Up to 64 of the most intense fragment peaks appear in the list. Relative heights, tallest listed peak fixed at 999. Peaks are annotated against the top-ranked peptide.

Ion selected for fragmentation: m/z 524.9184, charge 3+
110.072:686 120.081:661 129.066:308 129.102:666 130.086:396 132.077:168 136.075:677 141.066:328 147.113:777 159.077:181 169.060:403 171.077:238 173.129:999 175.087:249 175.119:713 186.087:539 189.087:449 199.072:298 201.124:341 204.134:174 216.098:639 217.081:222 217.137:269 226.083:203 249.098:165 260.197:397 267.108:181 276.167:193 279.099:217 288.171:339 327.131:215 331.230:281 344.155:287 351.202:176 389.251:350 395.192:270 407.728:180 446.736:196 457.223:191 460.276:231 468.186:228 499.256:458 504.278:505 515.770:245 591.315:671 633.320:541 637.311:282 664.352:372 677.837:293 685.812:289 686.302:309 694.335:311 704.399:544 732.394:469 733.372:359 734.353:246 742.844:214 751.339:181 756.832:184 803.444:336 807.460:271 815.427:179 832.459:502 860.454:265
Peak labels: 110.072 [imm H]; 120.081 [imm F]; 169.060 [b2-17]; 175.119 [y1]; 186.087 [b2]; 276.167 [y2]; 389.251 [y3]; 499.256 [y8^2]; 504.278 [y4]; 633.320 [y5]; 637.311 [y10^2]; 694.335 [y11^2]; 732.394 [y6]; 742.844 [y12-17^2]; 860.454 [y7]
Candidates, best first:
* ANNFEHQVEDLTR	0.99
PTMs: none | Monoisotopic mass: 1571.7328 Da | Mass error: +0.3 ppm | Share of listed intensity explained: 29% | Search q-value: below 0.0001 | Protein match: GRIP and coiled-coil domain containing 2 (GCC2, E1BB16) | Protein positions: 1040-1052 | Order not shown by the fragments: A1-N2, F4-E5
Looks chimeric with: TNQLMEALK, charge 2, m/z 524.28; its peaks: 147.113 [y1]; 216.098 [b2]; 260.197 [y2]; 344.155 [b3]; 460.276 [y4]; 591.315 [y5]; 704.399 [y6]; 832.459 [y7]

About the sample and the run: The sample under study is from Bos taurus. Recorded for this sample: strain: German Holstein; material: kidney cortex and medulla; medium: total mixed ration, 15% crude protein. Proteins were digested with trypsin. Instrument | Q Exactive HF.